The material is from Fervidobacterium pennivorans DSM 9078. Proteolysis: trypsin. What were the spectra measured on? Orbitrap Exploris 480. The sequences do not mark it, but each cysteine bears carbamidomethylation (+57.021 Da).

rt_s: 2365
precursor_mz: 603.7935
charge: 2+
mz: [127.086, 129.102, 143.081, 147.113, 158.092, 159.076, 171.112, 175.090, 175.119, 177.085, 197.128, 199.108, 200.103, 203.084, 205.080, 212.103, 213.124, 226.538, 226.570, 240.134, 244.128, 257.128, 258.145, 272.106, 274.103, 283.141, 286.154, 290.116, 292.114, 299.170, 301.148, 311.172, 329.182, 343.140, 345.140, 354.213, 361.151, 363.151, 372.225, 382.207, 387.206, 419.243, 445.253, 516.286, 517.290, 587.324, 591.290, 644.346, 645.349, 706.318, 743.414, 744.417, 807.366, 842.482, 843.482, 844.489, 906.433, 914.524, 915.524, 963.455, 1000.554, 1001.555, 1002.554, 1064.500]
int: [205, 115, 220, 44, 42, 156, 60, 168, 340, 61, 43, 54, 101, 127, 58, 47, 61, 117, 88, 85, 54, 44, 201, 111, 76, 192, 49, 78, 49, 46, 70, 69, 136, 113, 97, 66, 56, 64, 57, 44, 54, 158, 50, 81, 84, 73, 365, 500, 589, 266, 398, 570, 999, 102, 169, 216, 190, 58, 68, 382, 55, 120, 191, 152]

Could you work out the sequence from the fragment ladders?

The precursor, m/z 603.7935 with charge state 2+, has neutral mass 1205.572 Da.

We read the y series from the C-terminus, starting from water plus a proton (19.018):
y1 175.119: +156.101 = R
y3 419.243: +244.124 = tentatively F + P, or L/I + M, order unknown
y5 591.290: +172.047 = tentatively D + G, order unknown
y6 706.318: +115.028 = D
y7 807.366: +101.048 = T
y8 906.433: +99.067 = V
y9 963.455: +57.022 = G
y10 1064.500: +101.045 = T
Subtracting the last y ion from MH+: 142.08 = perhaps A + A

We read the b series from the N-terminus, starting from a proton (1.007):
b2 143.081: +142.074 = perhaps A + A
b3 244.128: +101.047 = T
b4 301.148: +57.020 = G

Combined: (142.074 Da)TGVTD(172.047 Da)(244.124 Da)R. These steps give only the mass of each gap.

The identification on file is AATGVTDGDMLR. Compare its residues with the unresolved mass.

142.074 = AA (calculated 142.074)
172.047 = GD (calculated 172.048)
244.124 = ML (calculated 244.125)
Its calculated mass is 1205.571 Da, and the precursor gives 1205.572.

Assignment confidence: confident, 99%
Peak annotations: 143.081 is b2, 158.092 is y1-NH3, 175.119 is y1, 240.134 is int. TGV-H2O, 244.128 is b3, 258.145 is int. TGV, 274.103 is int. TDG, 283.141 is b4-H2O, 301.148 is b4, 329.182 is int. ATGV, 382.207 is b5-H2O, 419.243 is y3, 591.290 is y5, 706.318 is y6, 807.366 is y7, 906.433 is y8, 963.455 is y9, 1064.500 is y10